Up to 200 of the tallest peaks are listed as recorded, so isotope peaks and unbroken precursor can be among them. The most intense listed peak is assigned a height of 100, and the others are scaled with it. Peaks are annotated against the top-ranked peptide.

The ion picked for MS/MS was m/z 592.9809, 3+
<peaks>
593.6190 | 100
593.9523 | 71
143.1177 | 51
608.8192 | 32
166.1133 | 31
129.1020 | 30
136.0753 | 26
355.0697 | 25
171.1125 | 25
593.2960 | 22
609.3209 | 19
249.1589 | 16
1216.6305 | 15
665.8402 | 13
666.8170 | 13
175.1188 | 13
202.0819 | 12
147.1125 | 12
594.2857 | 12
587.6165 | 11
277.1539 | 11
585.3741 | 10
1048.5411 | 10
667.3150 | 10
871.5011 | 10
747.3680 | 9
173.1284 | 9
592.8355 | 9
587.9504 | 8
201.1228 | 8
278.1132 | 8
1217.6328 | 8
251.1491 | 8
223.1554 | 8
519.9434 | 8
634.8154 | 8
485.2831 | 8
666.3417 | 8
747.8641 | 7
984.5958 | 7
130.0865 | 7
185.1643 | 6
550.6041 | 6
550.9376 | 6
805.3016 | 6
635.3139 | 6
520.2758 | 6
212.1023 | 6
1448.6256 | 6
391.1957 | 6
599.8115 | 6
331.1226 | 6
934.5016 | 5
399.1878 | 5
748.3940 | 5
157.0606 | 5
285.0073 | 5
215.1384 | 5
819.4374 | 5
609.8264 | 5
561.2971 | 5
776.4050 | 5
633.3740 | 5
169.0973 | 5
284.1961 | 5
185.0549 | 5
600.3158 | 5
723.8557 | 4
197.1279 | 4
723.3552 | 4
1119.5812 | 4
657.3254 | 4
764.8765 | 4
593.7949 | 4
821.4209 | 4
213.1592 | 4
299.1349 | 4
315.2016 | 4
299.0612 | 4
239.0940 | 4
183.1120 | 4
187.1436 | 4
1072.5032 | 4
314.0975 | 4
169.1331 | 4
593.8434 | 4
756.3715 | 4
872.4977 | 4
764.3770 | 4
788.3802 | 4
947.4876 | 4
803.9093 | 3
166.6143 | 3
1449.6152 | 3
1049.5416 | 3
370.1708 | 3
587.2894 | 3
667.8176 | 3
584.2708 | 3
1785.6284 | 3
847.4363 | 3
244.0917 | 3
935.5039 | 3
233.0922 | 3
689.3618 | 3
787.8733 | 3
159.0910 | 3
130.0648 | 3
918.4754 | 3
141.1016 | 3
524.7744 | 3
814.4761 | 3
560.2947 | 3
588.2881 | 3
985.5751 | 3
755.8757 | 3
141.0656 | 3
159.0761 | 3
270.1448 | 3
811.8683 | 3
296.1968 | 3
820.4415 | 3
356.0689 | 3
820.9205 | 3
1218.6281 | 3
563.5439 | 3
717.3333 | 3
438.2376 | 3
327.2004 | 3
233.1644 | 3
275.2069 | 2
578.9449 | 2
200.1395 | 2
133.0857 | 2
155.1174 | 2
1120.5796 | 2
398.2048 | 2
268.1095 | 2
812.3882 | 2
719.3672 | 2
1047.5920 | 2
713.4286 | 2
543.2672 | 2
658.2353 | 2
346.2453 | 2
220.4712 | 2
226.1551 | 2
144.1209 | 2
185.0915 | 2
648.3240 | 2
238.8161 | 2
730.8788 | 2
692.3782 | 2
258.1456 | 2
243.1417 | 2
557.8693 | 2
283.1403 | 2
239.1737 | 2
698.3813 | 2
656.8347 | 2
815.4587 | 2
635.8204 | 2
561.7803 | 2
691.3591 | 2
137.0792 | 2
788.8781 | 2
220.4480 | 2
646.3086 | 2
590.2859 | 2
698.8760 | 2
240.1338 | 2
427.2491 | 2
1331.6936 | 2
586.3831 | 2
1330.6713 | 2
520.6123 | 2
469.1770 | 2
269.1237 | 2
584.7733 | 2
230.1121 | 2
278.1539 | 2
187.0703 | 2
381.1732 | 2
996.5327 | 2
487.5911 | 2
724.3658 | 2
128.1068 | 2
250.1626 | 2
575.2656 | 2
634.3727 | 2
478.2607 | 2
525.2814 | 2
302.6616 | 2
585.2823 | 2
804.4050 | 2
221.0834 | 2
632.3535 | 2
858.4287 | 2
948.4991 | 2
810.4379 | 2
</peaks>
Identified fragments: y1 +K = 147.1125; y2 +K = 275.2069; y3 +A = 346.2453; y5 +WT = 633.3740; y6 +D = 748.3940; y7 +A = 819.4374; y8 +Q = 947.4876; y9 +T = 1048.5411; y9++ = 524.7744; y10 +A = 1119.5812; y10++ = 560.2947; y11 +P = 1216.6305; y11++ = 608.8192; y12 +N = 1330.6713; y12++ = 665.8402; y13++ +Y = 747.3680; y14++ +I = 803.9093; b2 +AV = 171.1125; b3 +I = 284.1961; b5 +YN = 561.2971; y1-H2O = 129.1020; y1-NH3 = 130.0865; y11-H2O++ = 599.8115; y12-H2O++ = 656.8347; y12-NH3++ = 657.3254; a2 = 143.1177; PAT internal = 270.1448; NPA internal = 283.1403; IYN internal = 391.1957; PATQ internal = 398.2048; PATQAD internal = 584.2708; imm. Y = 136.0753; imm. W = 159.0910; imm. Y M+1 = 137.0792; a2 M+1 = 144.1209; y11-H2O++ M+1 = 600.3158; y11++ M+1 = 609.3209; y11++ M+2 = 609.8264; y5 M+1 = 634.3727; y12++ M+1 = 666.3417; y13++ M+1 = 747.8641; y14++ M+1 = 804.4050; y7 M+1 = 820.4415; y8 M+1 = 948.4991; y9 M+1 = 1049.5416; y10 M+1 = 1120.5796; y11 M+1 = 1217.6328; y11 M+2 = 1218.6281
Leading candidate: AVIYNPATQADWTAKK - 0.99
Modifications: none; Elemental formula: C81H125N21O24; Mass error: +0.1 ppm; Explained intensity: 31%; Bonds covered: 13 of 15; Source protein: Myosin-10 (MYH10, P35580); Organism: Homo sapiens; Precursor neutral mass: 1775.921 Da; Order not shown by the fragments: A1-V2, W12-T13

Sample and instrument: The sample derives from Homo sapiens. Conditions of this sample: strain: HEK293; material: cell lysate; extract: GFP-Trap affinity pull-down. Peptides were generated by digestion with trypsin. Acquired on Q Exactive HF-X with HCD.